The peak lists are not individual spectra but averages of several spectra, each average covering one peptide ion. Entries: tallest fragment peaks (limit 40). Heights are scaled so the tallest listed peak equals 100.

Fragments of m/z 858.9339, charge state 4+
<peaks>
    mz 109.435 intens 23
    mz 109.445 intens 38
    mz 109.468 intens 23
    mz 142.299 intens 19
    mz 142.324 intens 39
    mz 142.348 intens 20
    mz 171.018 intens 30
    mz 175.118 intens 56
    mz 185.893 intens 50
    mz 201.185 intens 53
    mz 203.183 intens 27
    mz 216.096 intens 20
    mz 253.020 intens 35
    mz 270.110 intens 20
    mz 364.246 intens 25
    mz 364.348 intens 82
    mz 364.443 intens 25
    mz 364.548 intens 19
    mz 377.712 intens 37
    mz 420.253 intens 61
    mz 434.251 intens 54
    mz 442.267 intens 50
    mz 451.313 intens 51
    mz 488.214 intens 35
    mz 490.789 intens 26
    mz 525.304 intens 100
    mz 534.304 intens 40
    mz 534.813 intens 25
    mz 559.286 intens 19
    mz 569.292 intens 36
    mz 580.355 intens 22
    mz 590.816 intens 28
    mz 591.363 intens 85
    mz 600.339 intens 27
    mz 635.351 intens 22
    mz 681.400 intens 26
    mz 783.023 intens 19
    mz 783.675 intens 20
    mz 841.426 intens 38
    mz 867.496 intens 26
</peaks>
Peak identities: 451.313 [y1], 580.355 [y2], 681.400 [y3], 841.426 [y4], 442.267 [b1], 600.339 [b3], 377.712 [b5++], 867.496 [b6], 434.251 [b6++], 490.789 [b7++], 534.304 [b8++], 635.351 [b10++], 525.304 [b2-H2O], 590.816 [b9-H2O++], 534.813 [b8++ 13C]
Candidate: (+304.21)-HTGPGILSMANAGANTN(+0.98)GSQFFIC(+57.02)TEK(+304.21) [55%]; alternatively (+304.21)-HTGPGILSMANAGAN(+0.98)TNGSQFFIC(+57.02)TEK(+304.21) [10%]; alternatively (+304.21)-HTGPGILSMAN(+0.98)AGANTNGSQFFIC(+57.02)TEK(+304.21) [10%]; alternatively (+304.21)-HTGPGILSMANAGANTNGSQ(+0.98)FFIC(+57.02)TEK(+304.21) [10%]
Protein match: Peptidyl-prolyl cis-trans isomerase CYP19-1 (CYP19-1, Q38900)

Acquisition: Sample organism: Arabidopsis thaliana. The fragments were produced by HCD.